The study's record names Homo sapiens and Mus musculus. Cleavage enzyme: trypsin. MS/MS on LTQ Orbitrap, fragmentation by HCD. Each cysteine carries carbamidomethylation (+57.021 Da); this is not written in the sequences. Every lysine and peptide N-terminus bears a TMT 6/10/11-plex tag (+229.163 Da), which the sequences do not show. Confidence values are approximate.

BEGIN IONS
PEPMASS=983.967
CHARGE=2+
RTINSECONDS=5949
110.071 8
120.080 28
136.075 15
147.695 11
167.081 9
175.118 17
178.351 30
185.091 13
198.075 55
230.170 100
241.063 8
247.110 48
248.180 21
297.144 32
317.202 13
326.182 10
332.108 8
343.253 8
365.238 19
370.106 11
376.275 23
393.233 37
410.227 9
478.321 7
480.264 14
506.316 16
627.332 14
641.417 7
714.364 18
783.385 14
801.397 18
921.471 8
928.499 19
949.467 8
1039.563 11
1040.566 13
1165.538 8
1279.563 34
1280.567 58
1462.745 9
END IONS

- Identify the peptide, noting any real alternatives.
  SYFSSFTDDIISQPM 99%

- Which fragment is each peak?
  F immonium: 120.080
Y immonium: 136.075
whole tag: 230.170
y2: 247.110
b1: 317.202
internal TDD: 332.108
b2: 480.264
b3: 627.332
b4: 714.364
b5-H2O: 783.385
b5: 801.397
b9: 1279.563

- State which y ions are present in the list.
  y2.